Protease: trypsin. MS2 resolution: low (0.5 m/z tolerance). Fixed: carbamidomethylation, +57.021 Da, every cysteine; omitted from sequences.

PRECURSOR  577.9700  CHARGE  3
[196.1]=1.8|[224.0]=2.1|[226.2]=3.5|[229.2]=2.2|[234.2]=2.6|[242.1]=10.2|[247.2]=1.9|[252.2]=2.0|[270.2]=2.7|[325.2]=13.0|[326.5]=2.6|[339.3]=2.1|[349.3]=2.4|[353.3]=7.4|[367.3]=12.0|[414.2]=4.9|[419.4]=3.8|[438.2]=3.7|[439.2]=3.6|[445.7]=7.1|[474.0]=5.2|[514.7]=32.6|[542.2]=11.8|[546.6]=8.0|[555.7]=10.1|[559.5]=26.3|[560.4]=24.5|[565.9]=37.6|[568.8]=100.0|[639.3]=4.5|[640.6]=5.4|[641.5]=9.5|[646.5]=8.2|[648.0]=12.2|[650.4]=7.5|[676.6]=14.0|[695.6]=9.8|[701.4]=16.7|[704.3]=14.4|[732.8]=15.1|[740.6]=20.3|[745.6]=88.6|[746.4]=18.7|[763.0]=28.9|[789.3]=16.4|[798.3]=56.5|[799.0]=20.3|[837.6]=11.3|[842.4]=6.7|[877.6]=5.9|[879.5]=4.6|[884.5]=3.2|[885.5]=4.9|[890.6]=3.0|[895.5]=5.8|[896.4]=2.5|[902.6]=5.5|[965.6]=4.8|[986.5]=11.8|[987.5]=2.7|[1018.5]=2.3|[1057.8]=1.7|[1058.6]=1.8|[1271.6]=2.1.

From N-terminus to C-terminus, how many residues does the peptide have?
It has 15 residues.

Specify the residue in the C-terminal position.
It is lysine (K).

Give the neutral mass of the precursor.
It comes to 1730.888 Da, via (m/z − 1.00728) × 3.

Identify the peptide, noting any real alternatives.
  K(+8.01)ADDETVQK(+8.01)FNDGLK(+8.01) (prob. 99%)

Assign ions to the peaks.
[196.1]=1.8 ?|[224.0]=2.1 ?|[226.2]=3.5 ?|[229.2]=2.2 ?|[234.2]=2.6 ?|[242.1]=10.2 ?|[247.2]=1.9 ?|[252.2]=2.0 ?|[270.2]=2.7 ?|[325.2]=13.0 y3|[326.5]=2.6 ?|[339.3]=2.1 ?|[349.3]=2.4 ?|[353.3]=7.4 ?|[367.3]=12.0 ?|[414.2]=4.9 ?|[419.4]=3.8 y7(2+)|[438.2]=3.7 b4|[439.2]=3.6 ?|[445.7]=7.1 ?|[474.0]=5.2 ?|[514.7]=32.6 ?|[542.2]=11.8 ?|[546.6]=8.0 ?|[555.7]=10.1 ?|[559.5]=26.3 ?|[560.4]=24.5 ?|[565.9]=37.6 ?|[568.8]=100.0 ?|[639.3]=4.5 ?|[640.6]=5.4 ?|[641.5]=9.5 ?|[646.5]=8.2 ?|[648.0]=12.2 y11(2+)|[650.4]=7.5 b6-H2O|[676.6]=14.0 ?|[695.6]=9.8 b12-H2O(2+)|[701.4]=16.7 y6|[704.3]=14.4 b12(2+)|[732.8]=15.1 b13(2+)|[740.6]=20.3 ?|[745.6]=88.6 ?|[746.4]=18.7 ?|[763.0]=28.9 y13(2+)|[789.3]=16.4 b14(2+) or y14-H2O(2+)|[798.3]=56.5 y14(2+)|[799.0]=20.3 ?|[837.6]=11.3 y7|[842.4]=6.7 ?|[877.6]=5.9 ?|[879.5]=4.6 ?|[884.5]=3.2 ?|[885.5]=4.9 ?|[890.6]=3.0 ?|[895.5]=5.8 b8|[896.4]=2.5 b8 isotope|[902.6]=5.5 ?|[965.6]=4.8 y8|[986.5]=11.8 ?|[987.5]=2.7 ?|[1018.5]=2.3 ?|[1057.8]=1.7 ?|[1058.6]=1.8 ?|[1271.6]=2.1 ?.

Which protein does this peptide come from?
Amino acid ABC transporter, amino acid-binding protein (NWMN_2313, A0A0H3KAB2), residues 221 to 235.

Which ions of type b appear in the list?
b4, b8, b12 and b13.

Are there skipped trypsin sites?
None present.